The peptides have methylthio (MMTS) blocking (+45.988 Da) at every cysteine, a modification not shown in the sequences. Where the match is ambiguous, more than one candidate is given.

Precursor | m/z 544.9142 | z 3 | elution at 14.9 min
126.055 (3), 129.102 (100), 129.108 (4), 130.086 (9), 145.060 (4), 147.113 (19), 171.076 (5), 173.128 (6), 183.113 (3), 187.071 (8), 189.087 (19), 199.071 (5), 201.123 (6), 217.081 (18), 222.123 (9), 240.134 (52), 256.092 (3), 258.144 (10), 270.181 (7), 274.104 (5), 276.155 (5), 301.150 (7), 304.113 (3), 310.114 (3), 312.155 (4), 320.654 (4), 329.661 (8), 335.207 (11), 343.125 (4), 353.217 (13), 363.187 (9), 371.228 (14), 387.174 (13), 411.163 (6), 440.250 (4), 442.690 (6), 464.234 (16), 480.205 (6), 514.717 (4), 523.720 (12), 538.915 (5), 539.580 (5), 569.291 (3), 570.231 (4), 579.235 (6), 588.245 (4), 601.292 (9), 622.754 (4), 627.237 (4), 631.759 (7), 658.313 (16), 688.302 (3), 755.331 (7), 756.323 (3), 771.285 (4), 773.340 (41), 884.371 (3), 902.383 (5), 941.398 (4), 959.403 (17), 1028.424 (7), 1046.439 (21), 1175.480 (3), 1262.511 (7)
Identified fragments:
mz,ion
129.102,y1-H2O
130.086,y1-NH3
145.060,int SG
147.113,y1
171.076,int TS-H2O
173.128,int LS-CO
183.113,int LS-H2O
187.071,int GE
189.087,int TS
199.071,int SE-H2O
201.123,int LS
217.081,int SE
240.134,b2-H2O
256.092,int ESG-H2O
258.144,b2
274.104,int ESG
276.155,y2
301.150,y5^2
304.113,int SES
310.114,int N[Deamidated]GH
320.654,y6-H2O^2
329.661,y6^2
353.217,b3-H2O
363.187,y3
371.228,b3
387.174,y7^2
411.163,int N[Deamidated]GHT
440.250,b4-H2O
442.690,y8-H2O^2
464.234,y4
480.205,y9^2
514.717,y10-H2O^2
523.720,y10^2
538.915,p-H2O^3
569.291,b5-H2O
579.235,y11-H2O^2
588.245,y11^2
601.292,y5
622.754,y12-H2O^2
631.759,y12^2
658.313,y6
688.302,y13^2
755.331,y7-H2O
773.340,y7
884.371,y8-H2O
902.383,y8
941.398,y9-H2O
959.403,y9
1028.424,y10-H2O
1046.439,y10
1175.480,y11
1262.511,y12
Interpretation: EKLSESGEN[Deamidated]GHTSEK
Confidence: confident, 99%
Elemental formula: C65H105N19O30
Theoretical neutral mass: 1631.7275 Da
Error: -4.1 ppm
Bonds covered: 13 of 14
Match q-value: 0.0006
Protein's organism: Marchantia polymorpha
Measured neutral mass: 1631.721 Da
Stretches of unproven order: E1-K2

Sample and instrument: The specimen is from Marchantia polymorpha. Peptides were produced with trypsin as the protease. Fragmentation: HCD; instrument: Orbitrap Exploris 480.